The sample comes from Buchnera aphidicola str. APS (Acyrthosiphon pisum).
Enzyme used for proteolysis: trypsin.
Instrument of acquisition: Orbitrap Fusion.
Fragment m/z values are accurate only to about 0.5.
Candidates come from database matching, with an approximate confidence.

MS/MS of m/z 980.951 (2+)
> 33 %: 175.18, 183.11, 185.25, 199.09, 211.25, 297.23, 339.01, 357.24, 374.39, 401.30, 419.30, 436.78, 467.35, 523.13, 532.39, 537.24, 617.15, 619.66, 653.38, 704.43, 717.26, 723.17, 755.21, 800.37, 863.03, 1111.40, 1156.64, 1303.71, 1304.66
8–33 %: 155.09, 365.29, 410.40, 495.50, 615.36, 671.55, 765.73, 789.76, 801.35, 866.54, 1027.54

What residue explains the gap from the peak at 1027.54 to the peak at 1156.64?
Delta = 129.10; match: glutamate (E) (residue mass 129.04).

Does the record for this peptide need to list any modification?
No modifications to list.

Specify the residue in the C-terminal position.
Arginine (R)

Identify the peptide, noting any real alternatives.
- EATENLFENLFFSEDR 0.99

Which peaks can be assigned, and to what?
175.18 = y1 | 183.11 = b2-H2O | 419.30 = y3 | 653.38 = y5 | 800.37 = y6 | 801.35 = y6 13C | 1027.54 = y8 | 1156.64 = y9 | 1303.71 = y10 | 1304.66 = y10 13C

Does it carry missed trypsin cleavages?
No.

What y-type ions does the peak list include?
y1, y3, y5, y6, y8, y9 and y10.

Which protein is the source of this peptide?
DNA-directed RNA polymerase subunit beta (rpoB, P57146), residues 379 to 394.